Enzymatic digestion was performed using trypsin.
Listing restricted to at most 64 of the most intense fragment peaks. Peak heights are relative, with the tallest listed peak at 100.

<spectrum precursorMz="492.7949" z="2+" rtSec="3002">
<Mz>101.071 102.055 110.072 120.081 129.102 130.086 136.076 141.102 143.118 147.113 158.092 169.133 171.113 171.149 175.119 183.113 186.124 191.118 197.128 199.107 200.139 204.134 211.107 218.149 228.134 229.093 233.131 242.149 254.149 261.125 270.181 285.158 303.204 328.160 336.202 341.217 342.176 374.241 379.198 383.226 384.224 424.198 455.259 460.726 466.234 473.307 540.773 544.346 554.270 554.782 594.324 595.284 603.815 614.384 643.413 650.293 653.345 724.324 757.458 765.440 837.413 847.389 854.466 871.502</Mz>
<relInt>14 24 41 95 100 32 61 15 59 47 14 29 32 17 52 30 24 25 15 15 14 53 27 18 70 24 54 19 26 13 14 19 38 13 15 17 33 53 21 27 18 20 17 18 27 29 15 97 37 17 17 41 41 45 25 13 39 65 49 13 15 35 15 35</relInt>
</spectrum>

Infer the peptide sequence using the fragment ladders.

With m/z 492.7949 and charge 2+, the precursor has a neutral mass of 983.575 Da.

Reading from the C-terminal end, the y series starts at water plus a proton (19.018):
y1 147.113: +128.095 = K
y2 204.134: +57.021 = G
y3 303.204: +99.070 = V
y4 374.241: +71.037 = A
y5 473.307: +99.066 = V
y6 544.346: +71.039 = A
y7 643.413: +99.067 = V
y8 757.458: +114.045 = N
y9 871.502: +114.044 = N
The whole peptide (MH+) lies 113.08 above the last y ion, matching L/I

The b ladder begins at 1.007 (a proton) and is read from the N-terminus:
b2 228.134: +227.127 = a gap that could be A + R, or L/I + N, or Q + V
b3 342.176: +114.042 = N

The matching peptide is INNVAVAVGK; 983.576 Da is its calculated mass. The masses do not tell L from I, so that choice is not read from the ladders.

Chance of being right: 99%
Fragment annotation: 147.113 y1 | 204.134 y2 | 303.204 y3 | 374.241 y4 | 473.307 y5 | 544.346 y6 | 643.413 y7 | 757.458 y8 | 871.502 y9 | 228.134 b2 | 342.176 b3 | 129.102 y1-18 | 130.086 y1-17 | 186.124 y2-18 | 854.466 y9-17 | 211.107 b2-17 | 594.324 b6-17 | 200.139 a2 | 242.149 int AVA | 270.181 int VAV | 285.158 int NVA | 328.160 int NNV | 341.217 int VAVA | 384.224 int NVAV